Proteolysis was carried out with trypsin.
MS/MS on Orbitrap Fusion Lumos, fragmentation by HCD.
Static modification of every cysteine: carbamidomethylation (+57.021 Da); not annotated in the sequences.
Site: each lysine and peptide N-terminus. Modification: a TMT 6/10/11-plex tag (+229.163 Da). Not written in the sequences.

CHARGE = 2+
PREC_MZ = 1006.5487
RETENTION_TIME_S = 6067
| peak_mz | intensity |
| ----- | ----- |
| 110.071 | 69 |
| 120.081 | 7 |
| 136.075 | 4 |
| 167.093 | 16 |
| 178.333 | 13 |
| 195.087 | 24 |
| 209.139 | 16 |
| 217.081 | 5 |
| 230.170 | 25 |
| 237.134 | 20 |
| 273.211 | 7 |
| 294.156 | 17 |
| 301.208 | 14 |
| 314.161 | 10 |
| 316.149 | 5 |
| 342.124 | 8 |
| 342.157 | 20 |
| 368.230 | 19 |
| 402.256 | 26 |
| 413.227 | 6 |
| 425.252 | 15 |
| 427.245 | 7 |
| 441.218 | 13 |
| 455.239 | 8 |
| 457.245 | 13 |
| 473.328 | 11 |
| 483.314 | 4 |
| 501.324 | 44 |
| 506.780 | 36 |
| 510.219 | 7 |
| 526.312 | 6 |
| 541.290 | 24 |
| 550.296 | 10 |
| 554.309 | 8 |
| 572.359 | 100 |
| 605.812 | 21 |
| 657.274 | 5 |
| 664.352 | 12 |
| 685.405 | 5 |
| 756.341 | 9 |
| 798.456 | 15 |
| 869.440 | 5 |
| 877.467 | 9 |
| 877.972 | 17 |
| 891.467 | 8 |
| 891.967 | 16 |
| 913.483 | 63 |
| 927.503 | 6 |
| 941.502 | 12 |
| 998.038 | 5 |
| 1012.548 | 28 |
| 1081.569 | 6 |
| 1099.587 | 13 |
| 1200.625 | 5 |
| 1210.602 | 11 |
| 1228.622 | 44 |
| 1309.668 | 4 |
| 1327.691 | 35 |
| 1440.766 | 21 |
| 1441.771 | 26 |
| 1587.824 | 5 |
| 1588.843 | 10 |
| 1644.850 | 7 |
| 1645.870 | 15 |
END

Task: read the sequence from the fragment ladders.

In neutral form, the 2+ precursor at m/z 1006.5487 has a mass of 2011.083 Da.

Stepping through the y ions from the C-terminus, beginning from water plus a proton (19.018):
y(n) 368.230: +349.212 = a stretch of undetermined residues
y(n) 425.252: +57.022 = G
y(n) 685.405: +260.153 = a gap, perhaps F + L/I
How far from the last y ion to MH+? 1326.69 = a stretch of undetermined residues

The b ions, taken from the N-terminus, build up from a proton (1.007):
b1 301.208: +300.201 = A with the terminal +229.16
b2 402.256: +101.048 = T
b3 501.324: +99.068 = V
b4 572.359: +71.035 = A
b6 798.456: +226.097 = a gap, perhaps E + P
b7 913.483: +115.027 = D
b8 1012.548: +99.065 = V
b9 1099.587: +87.039 = S
b10 1228.622: +129.035 = E
b11 1327.691: +99.069 = V
b12 1440.766: +113.075 = L/I
b14 1644.850: +204.084 = a gap, perhaps F + G
Interval from the last b ion to the full peptide (MH+ less H2O): 349.23 = a stretch of undetermined residues

Across the two ladders, b 1440.766 to the complement of y 425.252: 147.08 = F

The steps fix ATVA<gap 226.097>DVSEVLFG<gap 349.212>, where a mass stands for residues that they leave open. L is written for L/I.

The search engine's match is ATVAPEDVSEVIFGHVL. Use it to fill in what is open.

226.097: PE, 226.095 by calculation
349.212: HVL, 349.211 by calculation
Calculated mass 2011.083 Da; observed 2011.083 Da.

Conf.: firm
Peak assignments: {"y3 +HVL": 368.230, "y4 +G": 425.252, "y6 +IF": 685.405, "b1 +A": 301.208, "b2 +T": 402.256, "b3 +V": 501.324, "b4 +A": 572.359, "b6 +PE": 798.456, "b7 +D": 913.483, "b8 +V": 1012.548, "b9 +S": 1099.587, "b10 +E": 1228.622, "b11 +V": 1327.691, "b12 +I": 1440.766, "b14 +FG": 1644.850, "b15^2 +H": 891.467, "b3-H2O": 483.314, "b9-H2O": 1081.569, "b10-H2O": 1210.602, "b11-H2O": 1309.668, "a1": 273.211, "a3": 473.328, "a10": 1200.625, "prec-NH3^2": 998.038, "int(GH-CO)": 167.093, "int(GH)": 195.087, "int(HV-CO)": 209.139, "int(SE)": 217.081, "int(HV)": 237.134, "int(GHV)": 294.156, "int(VSE)": 316.149, "int(FGH)": 342.157, "int(IFGH)": 455.239, "int(PEDVSE)": 657.274, "Imm-H": 110.071, "Imm-F": 120.081, "whole tag": 230.170, "b15^2 M+1": 891.967, "b12 M+1": 1441.771}